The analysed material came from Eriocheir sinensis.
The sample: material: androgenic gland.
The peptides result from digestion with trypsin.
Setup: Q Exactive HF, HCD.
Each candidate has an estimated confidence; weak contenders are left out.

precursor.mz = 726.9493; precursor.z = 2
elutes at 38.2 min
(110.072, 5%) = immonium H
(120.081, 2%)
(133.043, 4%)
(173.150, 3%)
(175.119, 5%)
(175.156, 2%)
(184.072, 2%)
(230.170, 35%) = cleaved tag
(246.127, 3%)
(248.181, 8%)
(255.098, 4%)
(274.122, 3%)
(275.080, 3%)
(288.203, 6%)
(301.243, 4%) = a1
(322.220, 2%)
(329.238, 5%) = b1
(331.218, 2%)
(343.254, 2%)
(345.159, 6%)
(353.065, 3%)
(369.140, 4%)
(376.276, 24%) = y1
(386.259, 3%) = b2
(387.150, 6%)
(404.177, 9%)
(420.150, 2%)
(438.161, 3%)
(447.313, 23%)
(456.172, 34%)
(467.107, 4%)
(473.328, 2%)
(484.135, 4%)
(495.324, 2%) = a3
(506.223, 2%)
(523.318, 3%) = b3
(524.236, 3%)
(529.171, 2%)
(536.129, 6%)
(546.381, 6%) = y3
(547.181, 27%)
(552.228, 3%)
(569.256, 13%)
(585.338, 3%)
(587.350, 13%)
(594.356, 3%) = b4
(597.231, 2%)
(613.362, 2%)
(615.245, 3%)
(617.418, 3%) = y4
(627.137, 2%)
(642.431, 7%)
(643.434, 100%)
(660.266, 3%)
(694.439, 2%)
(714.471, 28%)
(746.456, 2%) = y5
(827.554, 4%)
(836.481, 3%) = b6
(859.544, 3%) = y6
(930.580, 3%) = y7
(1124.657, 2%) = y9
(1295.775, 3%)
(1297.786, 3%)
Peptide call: [TMT6plex]-VGHALEAGLK[TMT6plex] 90%
Monoisotopic mass: 1451.8866 Da
Precursor error: -1.8 ppm
Intensity explained: 22%
Backbone bonds with an ion: 8 of 9
From protein: Triosephosphate isomerase (E2IQA7)
Observed mass: 1451.884 Da